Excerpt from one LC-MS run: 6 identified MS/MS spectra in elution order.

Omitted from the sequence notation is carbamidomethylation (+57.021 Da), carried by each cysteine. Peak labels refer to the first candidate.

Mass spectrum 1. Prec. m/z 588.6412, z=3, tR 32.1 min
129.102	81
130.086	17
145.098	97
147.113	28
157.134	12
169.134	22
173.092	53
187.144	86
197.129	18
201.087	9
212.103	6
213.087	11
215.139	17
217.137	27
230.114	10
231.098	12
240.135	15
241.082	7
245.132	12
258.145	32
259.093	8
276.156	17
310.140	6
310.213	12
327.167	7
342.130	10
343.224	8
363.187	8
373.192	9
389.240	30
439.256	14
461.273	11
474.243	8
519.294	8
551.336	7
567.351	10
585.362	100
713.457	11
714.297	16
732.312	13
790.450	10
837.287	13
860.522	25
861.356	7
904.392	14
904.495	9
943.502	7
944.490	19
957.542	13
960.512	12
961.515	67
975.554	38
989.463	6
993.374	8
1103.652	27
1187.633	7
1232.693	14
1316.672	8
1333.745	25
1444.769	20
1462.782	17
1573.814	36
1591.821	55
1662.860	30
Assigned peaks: 147.113 y1 +K, 276.156 y2 +E, 389.240 y3 +L, 585.362 y5 +PV, 713.457 y6 +K, 860.522 y7 +F, 975.554 y8 +D, 1103.652 y9 +K, 1232.693 y10 +E, 1333.745 y11 +T, 1462.782 y12 +E, 1591.821 y13 +E, 1662.860 y14 +A, 173.092 b2 +TA, 904.392 b8, 129.102 y1-H2O, 130.086 y1-NH3, 258.145 y2-H2O, 567.351 y5-H2O, 957.542 y8-H2O, 1444.769 y12-H2O, 1573.814 y13-H2O, 145.098 a2, 169.134 int(PV-CO), 197.129 int(PV), 201.087 int(AE), 213.087 int(ET-H2O), 231.098 int(ET), 241.082 int(EE-H2O), 259.093 int(EE), 310.213 int(PVL), 439.256 int(PVLE), 519.294 int(KDFK)
Rank 1: TAEETEKDFKPVLEK [very high]
Formula: C78H126N18O28
Backbone bonds with an ion: 13 of 14
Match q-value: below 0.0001
Precursor neutral mass: 1762.902 Da
Stretches of unproven order: P11-V12

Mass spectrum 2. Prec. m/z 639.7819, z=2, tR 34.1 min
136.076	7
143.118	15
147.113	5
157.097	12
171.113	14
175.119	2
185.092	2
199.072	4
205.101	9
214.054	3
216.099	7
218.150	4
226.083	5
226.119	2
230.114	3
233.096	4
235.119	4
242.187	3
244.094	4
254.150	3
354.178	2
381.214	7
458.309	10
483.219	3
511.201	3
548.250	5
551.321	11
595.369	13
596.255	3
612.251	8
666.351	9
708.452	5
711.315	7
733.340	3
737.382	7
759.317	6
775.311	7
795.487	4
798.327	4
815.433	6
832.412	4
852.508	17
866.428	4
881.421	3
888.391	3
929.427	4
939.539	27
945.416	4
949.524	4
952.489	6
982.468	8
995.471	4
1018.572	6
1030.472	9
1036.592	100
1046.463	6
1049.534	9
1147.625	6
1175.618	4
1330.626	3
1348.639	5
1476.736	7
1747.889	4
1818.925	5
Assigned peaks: 147.113 y1 +K, 511.201 y4 +GCM[Oxidation], 612.251 y5 +T, 775.311 y6 +Y, 888.391 y7 +L, 945.416 y8 +G, 1046.463 y9 +T, 233.096 b2 +TM, 548.250 y5-CH4SO, 711.315 y6-CH4SO, 881.421 y8-CH4SO, 982.468 y9-CH4SO, 205.101 a2, 136.076 imm Y
Rank 1: TMTGLYTGCM[Oxidation]K [high]
Formula: C52H87N13O18S3
Backbone bonds with an ion: 7 of 10
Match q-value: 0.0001
Precursor neutral mass: 1277.549 Da
Stretches of unproven order: T1-M2, G8-M10
Likely interfering peptide: VAASLKPQQEEADGIYAK [z=3] - 171.113 b2, 218.150 y2, 381.214 y3, 551.321 y5, 666.351 y6, 737.382 y7, 866.428 y8, 995.471 y9, 1348.639 y12, 1476.736 y13, 1747.889 y16, 1818.925 y17

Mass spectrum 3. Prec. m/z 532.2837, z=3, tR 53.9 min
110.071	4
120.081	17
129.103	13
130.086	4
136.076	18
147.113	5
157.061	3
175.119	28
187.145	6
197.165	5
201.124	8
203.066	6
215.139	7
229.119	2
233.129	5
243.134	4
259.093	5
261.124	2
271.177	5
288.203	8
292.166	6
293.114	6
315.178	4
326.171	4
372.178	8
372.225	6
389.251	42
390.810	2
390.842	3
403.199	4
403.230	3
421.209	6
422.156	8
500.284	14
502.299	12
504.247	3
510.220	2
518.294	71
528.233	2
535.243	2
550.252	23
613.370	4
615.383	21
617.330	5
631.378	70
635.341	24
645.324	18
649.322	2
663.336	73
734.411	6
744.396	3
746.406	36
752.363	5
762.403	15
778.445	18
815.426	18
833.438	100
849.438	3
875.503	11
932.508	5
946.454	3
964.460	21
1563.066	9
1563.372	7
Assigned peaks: 175.119 y1 +R, 288.203 y2 +I, 389.251 y3 +T, 518.294 y4 +E, 631.378 y5 +L, 746.406 y6 +D, 833.438 y7 +S, 932.508 y8 +V, 292.166 b2 +KY, 421.209 b3 +E, 550.252 b4 +E, 663.336 b5 +I, 762.403 b6 +V, 849.438 b7 +S, 964.460 b8 +D, 271.177 y2-NH3, 372.225 y3-NH3, 500.284 y4-H2O, 613.370 y5-H2O, 815.426 y7-H2O, 403.199 b3-H2O, 645.324 b5-H2O, 744.396 b6-H2O, 946.454 b8-H2O, 635.341 a5, 734.411 a6, 187.145 int(TI-CO), 201.124 int(DL-CO), 203.066 int(SD), 215.139 int(TI), 229.119 int(DL), 243.134 int(EI), 259.093 int(EE), 293.114 int(YE), 372.178 int(EEI), 422.156 int(YEE), 535.243 int(YEEI), 136.076 imm Y
Rank 1: KYEEIVSDLETIR [very high]
Formula: C70H115N17O25
Backbone bonds with an ion: 11 of 12
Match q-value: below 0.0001
Precursor neutral mass: 1593.829 Da
Stretches of unproven order: K1-Y2

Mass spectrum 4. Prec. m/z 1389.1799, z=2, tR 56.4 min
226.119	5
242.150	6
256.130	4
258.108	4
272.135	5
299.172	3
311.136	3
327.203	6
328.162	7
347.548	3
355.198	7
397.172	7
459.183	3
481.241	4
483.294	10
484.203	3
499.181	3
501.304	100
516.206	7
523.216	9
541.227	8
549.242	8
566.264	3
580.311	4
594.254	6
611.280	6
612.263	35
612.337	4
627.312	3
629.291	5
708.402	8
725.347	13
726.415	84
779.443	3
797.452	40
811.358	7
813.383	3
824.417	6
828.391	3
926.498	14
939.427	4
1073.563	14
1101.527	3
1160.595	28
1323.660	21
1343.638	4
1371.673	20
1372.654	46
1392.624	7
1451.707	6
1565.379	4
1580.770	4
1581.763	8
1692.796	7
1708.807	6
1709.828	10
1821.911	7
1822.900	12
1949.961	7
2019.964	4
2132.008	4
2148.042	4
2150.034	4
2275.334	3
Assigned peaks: 501.304 y5, 726.415 y7 +PQ, 797.452 y8 +A, 926.498 y9 +E, 1073.563 y10 +F, 1160.595 y11 +S, 1323.660 y12 +Y, 1451.707 y13 +Q, 1580.770 y14 +E, 1708.807 y15 +Q, 1821.911 y16 +L, 1949.961 y17 +Q, 459.183 b4, 516.206 b5 +G, 629.291 b6 +I, 828.391 b8 +QA, 483.294 y5-H2O, 612.337 y6-NH3, 708.402 y7-H2O, 779.443 y8-H2O, 499.181 b5-NH3, 611.280 b6-H2O, 612.263 b6-NH3, 811.358 b8-NH3, 939.427 b9-NH3, 226.119 int(PQ), 242.150 int(IQ), 256.130 int(PGT), 258.108 int(QE), 299.172 int(GIQ), 328.162 int(QAQ), 355.198 int(PGTV), 481.241 int(PQPGT), 580.311 int(PQPGTV), 1822.900 y16 iso1
Rank 1: NSQEGIQAQLQEQYSFEAPQPGTVK [very high]
Formula: C120H185N33O43
Backbone bonds with an ion: 15 of 24
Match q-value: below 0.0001
Precursor neutral mass: 2776.345 Da
Stretches of unproven order: N1-E4, Q7-A8, P19-Q20, P21-K25

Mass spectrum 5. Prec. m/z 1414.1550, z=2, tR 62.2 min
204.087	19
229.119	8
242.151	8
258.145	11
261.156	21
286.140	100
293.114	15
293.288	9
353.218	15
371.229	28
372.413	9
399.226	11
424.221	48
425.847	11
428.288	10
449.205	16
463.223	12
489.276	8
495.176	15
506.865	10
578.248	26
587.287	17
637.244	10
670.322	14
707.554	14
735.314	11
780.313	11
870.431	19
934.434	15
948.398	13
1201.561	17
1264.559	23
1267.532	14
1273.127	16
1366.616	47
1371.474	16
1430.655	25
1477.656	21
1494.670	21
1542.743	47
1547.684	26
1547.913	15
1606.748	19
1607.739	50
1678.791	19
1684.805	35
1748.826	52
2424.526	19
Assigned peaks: 261.156 y2 +NK, 424.221 y3 +Y, 587.287 y4 +Y, 934.434 y7 +SLM[Oxidation], 1264.559 y10 +SNE, 1606.748 y13 +LQT, 1748.826 y15 +AA, 229.119 b2 +ID, 286.140 b3 +G, 399.226 b4 +L, 670.322 y5-CH4SO, 1542.743 y13-CH4SO, 258.145 a3, 371.229 a4, 242.151 int(VAA), 449.205 int(DGLY), 463.223 int(GLYE), 495.176 int(YESD)
Rank 1: IDGLYESDSVAALQTSNESLM[Oxidation]YYNK [high]
Formula: C122H187N29O46S
Backbone bonds with an ion: 10 of 24
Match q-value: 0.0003
Precursor neutral mass: 2826.295 Da
Stretches of unproven order: I1-D2, Y5-V10, L13-T15, S16-E18, S19-M21, N24-K25

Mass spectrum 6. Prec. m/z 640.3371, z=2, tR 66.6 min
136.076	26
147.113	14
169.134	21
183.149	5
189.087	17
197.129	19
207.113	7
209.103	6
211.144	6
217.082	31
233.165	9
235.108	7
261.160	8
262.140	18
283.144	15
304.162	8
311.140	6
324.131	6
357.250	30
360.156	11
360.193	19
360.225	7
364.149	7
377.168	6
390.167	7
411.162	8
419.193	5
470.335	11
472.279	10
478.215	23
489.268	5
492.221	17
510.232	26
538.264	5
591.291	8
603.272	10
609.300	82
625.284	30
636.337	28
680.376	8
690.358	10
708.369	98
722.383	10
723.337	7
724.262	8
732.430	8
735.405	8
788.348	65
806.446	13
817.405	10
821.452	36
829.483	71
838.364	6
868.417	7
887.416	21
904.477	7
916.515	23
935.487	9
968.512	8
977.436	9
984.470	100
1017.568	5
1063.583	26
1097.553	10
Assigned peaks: 147.113 y1 +K, 357.250 y3 +PL, 470.335 y4 +L, 732.430 y6 +FD, 829.483 y7 +P, 916.515 y8 +S, 1063.583 y9 +F, 217.082 b2 +SE, 364.149 b3 +F, 189.087 a2, 360.156 int(PFD)
Rank 1: SEFSPFDLPLK [high]
Formula: C61H90N12O18
Backbone bonds with an ion: 7 of 10
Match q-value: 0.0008
Precursor neutral mass: 1278.660 Da
Stretches of unproven order: S1-E2, F6-D7, P9-L10
Likely interfering peptide: AHDSVVVLLPVYFTDDK [z=3] - 209.103 b2, 262.140 y2, 324.131 b3, 377.168 y3, 411.162 b4, 478.215 y4, 510.232 b5, 609.300 b6, 625.284 y5, 708.369 b7, 788.348 y6, 821.452 b8, 887.416 y7, 984.470 y8, 1097.553 y9

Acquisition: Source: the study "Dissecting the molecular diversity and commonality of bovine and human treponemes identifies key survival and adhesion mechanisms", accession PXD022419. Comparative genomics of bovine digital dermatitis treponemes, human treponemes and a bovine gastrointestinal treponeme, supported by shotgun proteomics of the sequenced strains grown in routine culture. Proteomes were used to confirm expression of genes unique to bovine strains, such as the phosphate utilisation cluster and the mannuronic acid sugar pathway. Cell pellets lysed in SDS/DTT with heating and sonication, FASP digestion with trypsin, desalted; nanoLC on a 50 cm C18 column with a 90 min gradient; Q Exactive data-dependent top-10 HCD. Sample details: organism: Treponema phagedenis; material: cell pellet. Protease for the digest: trypsin. MS/MS acquired on Q Exactive.